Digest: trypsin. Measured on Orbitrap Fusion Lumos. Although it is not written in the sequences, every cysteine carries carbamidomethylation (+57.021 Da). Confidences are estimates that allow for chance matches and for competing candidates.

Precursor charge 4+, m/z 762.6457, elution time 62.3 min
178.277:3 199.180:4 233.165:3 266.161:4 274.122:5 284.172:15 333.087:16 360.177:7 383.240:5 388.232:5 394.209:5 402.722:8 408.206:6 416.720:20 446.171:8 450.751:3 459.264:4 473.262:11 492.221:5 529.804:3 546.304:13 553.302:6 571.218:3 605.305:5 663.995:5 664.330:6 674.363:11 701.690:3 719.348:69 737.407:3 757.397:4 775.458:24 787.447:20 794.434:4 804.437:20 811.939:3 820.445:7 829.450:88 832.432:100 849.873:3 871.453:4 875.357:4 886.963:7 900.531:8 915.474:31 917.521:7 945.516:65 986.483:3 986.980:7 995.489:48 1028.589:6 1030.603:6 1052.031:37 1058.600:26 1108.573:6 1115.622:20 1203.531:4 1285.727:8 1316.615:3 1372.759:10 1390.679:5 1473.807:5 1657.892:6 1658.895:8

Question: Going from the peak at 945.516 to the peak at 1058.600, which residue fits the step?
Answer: Delta = 113.084; match: leucine or isoleucine (L/I) (residue mass 113.084).

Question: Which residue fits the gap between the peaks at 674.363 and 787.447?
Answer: The step is 113.084; leucine or isoleucine (L/I) has residue mass 113.084 and matches it.

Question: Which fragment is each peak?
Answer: 284.172 y2; 383.240 y3; 546.304 y4; 674.363 y5; 787.447 y6; 900.531 y7; 1028.589 y8; 1115.622 y9; 1285.727 y10; 1372.759 y11; 1473.807 y12; 737.407 y12++; 1657.892 y14; 829.450 y14++; 553.302 y14+++; 886.963 y15++; 915.474 y16++; 995.489 y17++; 663.995 y17+++; 1052.031 y18++; 701.690 y18+++; 1108.573 y19++; 492.221 b4; 605.305 b5; 719.348 b6; 360.177 b6++; 832.432 b7; 416.720 b7++; 945.516 b8; 473.262 b8++; 1058.600 b9; 529.804 b9++; 1390.679 b12; 266.161 y2-H2O; 820.445 y14-H2O++; 986.483 y17-H2O++; 986.980 y17-NH3++; 408.206 b7-NH3++; 804.437 a7; 917.521 a8; 1030.603 a9; 274.122 internal LC; 333.087 internal CGD; 446.171 internal LCGD; 664.330 y17+++ iso1; 1658.895 y14 iso1

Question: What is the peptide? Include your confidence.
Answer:
- YRGDINILLCGDPSTSK[+42.0106]SQILQYVHK	high, 90%

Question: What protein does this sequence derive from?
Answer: DNA replication licensing factor MCM4 (MCM4, P30665), residues 558 to 583.

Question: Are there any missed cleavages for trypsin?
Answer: Yes, 1: after R2.

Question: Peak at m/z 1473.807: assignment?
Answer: m/z 1473.807 is y12: the last 12 residues (TSKSQILQYVHK), charge 1+.